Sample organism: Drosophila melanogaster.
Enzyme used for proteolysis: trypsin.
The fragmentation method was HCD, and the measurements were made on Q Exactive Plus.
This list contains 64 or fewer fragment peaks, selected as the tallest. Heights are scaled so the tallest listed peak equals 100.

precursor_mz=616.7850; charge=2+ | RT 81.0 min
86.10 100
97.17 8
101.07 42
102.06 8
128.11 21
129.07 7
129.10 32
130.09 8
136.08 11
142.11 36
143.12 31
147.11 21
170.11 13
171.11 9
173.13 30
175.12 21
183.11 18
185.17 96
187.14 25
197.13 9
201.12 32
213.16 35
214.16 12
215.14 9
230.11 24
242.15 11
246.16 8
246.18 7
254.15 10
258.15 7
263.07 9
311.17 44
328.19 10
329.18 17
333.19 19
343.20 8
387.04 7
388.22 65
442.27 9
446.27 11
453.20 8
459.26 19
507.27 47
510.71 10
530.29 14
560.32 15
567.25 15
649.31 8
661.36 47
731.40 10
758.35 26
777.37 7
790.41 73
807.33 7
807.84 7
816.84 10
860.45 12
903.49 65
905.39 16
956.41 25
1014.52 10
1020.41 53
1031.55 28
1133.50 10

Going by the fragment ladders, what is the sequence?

The precursor sits at m/z 616.7850 with charge 2+, so the neutral mass is 1231.555 Da.

y ions, from the C-terminus, starting at water plus a proton (19.018):
y1 147.11: +128.09 = K
y 388.22: +241.11 = a gap of unknown composition
y 459.26: +71.04 = A
y 530.29: +71.03 = A
y 758.35: +228.06 = C(+125.05)
y 905.39: +147.04 = M(+15.99)
y 1020.41: +115.02 = D
y 1133.50: +113.09 = L/I
Between the last y ion and the whole peptide (MH+): 99.06 = V

b series, reading in from the N-terminus, initial value a proton (1.007):
b2 213.16: +212.15 = perhaps L/I + V (order unknown)
b3 328.19: +115.03 = D

These steps get as far as VLDM[+15.9949]C[+125.0477]AA[gap 241.11]K, leaving the gaps open. L = Leu or Ile.

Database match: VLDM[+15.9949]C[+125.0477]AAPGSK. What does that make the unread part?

The gap of 241.11 is PGS, calculated 241.106.
The peptide's calculated mass is 1231.558 Da.

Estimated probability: 0.99
Peak identities:
147.11  y1 +K
388.22  y4 +PGS
459.26  y5 +A
530.29  y6 +A
758.35  y7 +C[+125.0477]
905.39  y8 +M[+15.9949]
453.20  y8^2
1020.41  y9 +D
510.71  y9^2
1133.50  y10 +L
567.25  y10^2
213.16  b2 +VL
328.19  b3 +D
129.10  y1-18
130.09  y1-17
956.41  y9-64
185.17  a2
86.10  L/I immonium
Looks chimeric with: VTQLETNLSAR/2 at m/z 616.34, with y1 175.12, b2 201.12, y2 246.16, b3 329.18, y3 333.19, b4 442.27, y4 446.27, y5 560.32, y6 661.36, y7 790.41, y8 903.49, y9 1031.55